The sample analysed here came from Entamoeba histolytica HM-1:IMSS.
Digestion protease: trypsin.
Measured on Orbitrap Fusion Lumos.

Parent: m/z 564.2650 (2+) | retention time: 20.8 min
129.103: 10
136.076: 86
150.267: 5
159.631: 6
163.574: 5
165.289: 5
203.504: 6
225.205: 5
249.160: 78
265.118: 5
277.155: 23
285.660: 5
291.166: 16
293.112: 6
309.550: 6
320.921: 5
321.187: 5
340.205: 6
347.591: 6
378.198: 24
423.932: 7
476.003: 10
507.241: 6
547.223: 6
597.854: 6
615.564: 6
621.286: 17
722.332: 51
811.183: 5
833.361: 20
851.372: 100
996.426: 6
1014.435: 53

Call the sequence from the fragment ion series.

The precursor ion at m/z 564.2650 carries charge 2+, so its neutral mass is 1126.515 Da.

y ladder (C-terminus first), start = water + proton (19.018):
y 291.166: +272.148 = residues not identified by this step
y 378.198: +87.032 = S
y 722.332: +344.134 = residues not identified by this step
y 851.372: +129.040 = E
y 1014.435: +163.063 = Y
What is left from the last y ion to MH+: 113.09 = L/I

Take a proton (1.007) as the start and read the b series from the N-terminus:
b2 277.155: +276.148 = a gap consistent with L/I + Y
b4 507.241: +230.086 = a gap consistent with E + T
b5 621.286: +114.045 = N

b 507.241 plus y 722.332 differs from the neutral mass plus two protons by 101.04 = T
b 621.286 plus y 378.198 differs from the neutral mass plus two protons by 129.05 = E

Reading, N- to C-terminus: LYETNES{272.148} (unresolved stretches are given as masses). Any L could be I.

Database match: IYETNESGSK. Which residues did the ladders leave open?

The gap of 272.148 is GSK, calculated 272.148.
Whole peptide: calculated 1126.514 Da, measured 1126.515.

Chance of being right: 99%
Identified fragments: {"129.10": "y_1-H2O", "136.08": "imm(Y)", "249.16": "a_2", "265.12": "internal YE-CO", "277.16": "b_2", "291.17": "y_3", "293.11": "internal YE", "378.20": "y_4", "507.24": "b_4", "621.29": "b_5", "722.33": "y_7", "833.36": "y_8-H2O", "851.37": "y_8", "996.43": "y_9-H2O", "1014.44": "y_9"}